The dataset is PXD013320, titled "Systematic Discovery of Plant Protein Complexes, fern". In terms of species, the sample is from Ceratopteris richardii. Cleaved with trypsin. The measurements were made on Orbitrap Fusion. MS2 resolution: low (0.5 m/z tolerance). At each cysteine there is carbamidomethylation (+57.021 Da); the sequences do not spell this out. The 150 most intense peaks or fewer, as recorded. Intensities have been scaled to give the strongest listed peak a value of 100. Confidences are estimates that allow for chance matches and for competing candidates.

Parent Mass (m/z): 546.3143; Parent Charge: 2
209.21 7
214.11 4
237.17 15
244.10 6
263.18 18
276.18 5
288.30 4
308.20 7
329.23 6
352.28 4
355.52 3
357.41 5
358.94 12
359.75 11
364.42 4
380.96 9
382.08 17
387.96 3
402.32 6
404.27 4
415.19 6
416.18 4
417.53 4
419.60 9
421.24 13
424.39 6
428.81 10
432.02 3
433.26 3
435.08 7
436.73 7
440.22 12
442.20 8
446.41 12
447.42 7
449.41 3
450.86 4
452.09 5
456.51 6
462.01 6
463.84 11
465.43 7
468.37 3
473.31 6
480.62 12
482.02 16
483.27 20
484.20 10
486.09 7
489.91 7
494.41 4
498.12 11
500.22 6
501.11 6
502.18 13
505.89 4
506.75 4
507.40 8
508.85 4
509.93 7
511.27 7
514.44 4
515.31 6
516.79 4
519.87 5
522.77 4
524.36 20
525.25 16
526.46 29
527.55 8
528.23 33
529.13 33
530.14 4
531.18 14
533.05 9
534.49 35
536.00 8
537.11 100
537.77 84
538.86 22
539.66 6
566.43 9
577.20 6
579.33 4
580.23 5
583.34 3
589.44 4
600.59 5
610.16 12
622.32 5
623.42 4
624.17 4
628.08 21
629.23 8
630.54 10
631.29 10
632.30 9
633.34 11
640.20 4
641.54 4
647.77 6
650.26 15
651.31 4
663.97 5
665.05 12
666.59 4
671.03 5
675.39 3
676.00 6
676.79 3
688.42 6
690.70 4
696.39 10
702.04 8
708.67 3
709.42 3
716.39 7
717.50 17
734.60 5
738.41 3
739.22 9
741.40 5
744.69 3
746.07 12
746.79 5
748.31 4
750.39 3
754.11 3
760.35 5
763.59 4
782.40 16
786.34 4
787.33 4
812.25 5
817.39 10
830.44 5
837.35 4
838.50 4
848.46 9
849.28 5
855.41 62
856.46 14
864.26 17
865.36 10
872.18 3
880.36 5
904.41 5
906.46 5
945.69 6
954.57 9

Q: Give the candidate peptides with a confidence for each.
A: {"HVNISVPTPK": "secure, 99%"}

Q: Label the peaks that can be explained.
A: 237.17 (b2) | 244.10 (y2) | 442.20 (y4) | 537.11 (precursor-H2O++) | 633.34 (b6-NH3) | 650.26 (b6) | 651.31 (b6 iso1) | 741.40 (y7) | 848.46 (b8) | 849.28 (b8 iso1) | 855.41 (y8) | 856.46 (y8 iso1) | 954.57 (y9)

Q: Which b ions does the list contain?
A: b2, b6 and b8.

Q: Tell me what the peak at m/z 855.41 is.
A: The peak at m/z 855.41 is the ion y8, which here means the last 8 residues (NISVPTPK), charge 1+.

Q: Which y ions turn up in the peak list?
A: y2, y4, y7, y8 and y9.

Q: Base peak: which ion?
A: The ion at m/z 537.11 is precursor-H2O++, corresponding to the whole peptide after loss of water.